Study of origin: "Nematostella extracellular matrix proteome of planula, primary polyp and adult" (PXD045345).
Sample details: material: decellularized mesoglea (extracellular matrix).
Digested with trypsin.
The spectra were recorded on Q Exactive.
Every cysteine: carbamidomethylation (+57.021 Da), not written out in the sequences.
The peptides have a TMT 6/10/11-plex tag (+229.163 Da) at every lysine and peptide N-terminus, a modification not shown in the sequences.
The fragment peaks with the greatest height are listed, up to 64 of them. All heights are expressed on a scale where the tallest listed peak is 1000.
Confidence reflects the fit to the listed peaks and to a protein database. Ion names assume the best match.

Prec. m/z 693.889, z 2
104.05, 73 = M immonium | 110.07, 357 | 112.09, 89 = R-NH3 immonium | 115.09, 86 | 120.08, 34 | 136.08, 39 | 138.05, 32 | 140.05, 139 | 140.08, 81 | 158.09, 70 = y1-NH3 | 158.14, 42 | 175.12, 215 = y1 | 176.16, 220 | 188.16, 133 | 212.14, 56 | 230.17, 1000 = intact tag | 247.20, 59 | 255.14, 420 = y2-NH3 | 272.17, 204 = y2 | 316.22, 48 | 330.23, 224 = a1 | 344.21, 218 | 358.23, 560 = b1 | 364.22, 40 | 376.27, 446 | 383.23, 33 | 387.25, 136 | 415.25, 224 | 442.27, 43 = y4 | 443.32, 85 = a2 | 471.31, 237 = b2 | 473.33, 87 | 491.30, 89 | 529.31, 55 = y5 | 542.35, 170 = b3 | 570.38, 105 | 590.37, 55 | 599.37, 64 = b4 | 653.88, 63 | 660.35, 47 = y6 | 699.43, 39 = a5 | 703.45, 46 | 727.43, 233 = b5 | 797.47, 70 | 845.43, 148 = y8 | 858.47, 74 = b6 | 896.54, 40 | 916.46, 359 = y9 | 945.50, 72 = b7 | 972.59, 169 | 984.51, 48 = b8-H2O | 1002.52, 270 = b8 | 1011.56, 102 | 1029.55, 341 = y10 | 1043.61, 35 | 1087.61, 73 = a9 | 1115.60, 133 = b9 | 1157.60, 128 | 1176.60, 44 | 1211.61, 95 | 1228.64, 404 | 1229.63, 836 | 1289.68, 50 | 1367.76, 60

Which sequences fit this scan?
- QIAGQMSGLPR | 0.99

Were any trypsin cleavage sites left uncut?
No site was missed.

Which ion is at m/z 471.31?
The peak at m/z 471.31 comes from b2, that is, the first 2 residues (QI), charge 1+.

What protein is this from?
Beta-lactamase-related domain-containing protein (NEMVEDRAFT_v1g1363, A7SXQ9), residues 51 to 61.

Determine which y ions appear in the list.
y1, y2, y4, y5, y6, y8, y9 and y10.